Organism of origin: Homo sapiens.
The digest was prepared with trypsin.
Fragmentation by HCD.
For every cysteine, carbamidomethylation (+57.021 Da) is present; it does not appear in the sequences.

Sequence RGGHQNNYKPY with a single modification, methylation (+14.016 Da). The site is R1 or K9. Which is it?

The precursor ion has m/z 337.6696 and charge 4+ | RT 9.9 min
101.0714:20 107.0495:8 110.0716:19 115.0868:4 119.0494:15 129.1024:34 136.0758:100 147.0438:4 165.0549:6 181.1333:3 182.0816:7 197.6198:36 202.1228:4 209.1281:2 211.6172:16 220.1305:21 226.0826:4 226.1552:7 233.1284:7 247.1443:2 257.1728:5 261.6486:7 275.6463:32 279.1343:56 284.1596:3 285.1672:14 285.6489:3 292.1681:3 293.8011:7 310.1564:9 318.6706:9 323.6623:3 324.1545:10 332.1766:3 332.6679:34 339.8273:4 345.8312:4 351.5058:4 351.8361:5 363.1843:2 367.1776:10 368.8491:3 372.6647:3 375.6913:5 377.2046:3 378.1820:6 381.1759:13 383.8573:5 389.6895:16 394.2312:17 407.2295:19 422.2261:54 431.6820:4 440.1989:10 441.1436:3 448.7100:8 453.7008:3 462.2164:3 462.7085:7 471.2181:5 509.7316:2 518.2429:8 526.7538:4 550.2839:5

b5++ at 275.6463, b6++ at 332.6679 and b4+ at 422.2261: consistent with R1, not with K9. The modified residue is R1: R(me)GGHQNNYKPY.

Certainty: 0.99
Assignments: imm Q (101.07), imm H (110.07), imm Y (136.08), y1+ (182.08), b4++ (211.62), KP internal (226.16), a3+ (257.17), b5++ (275.65), y2+ (279.13), b3+ (285.17), y4++ (285.65), YK internal (292.17), b6-H2O++ (323.66), b6-NH3++ (324.15), b6++ (332.67), b7-NH3++ (381.18), b7++ (389.69), a4+ (394.23), y3+ (407.23), b4+ (422.23), b8-H2O++ (462.22), b8-NH3++ (462.71), b8++ (471.22), b9-NH3++ (526.75), b5+ (550.28)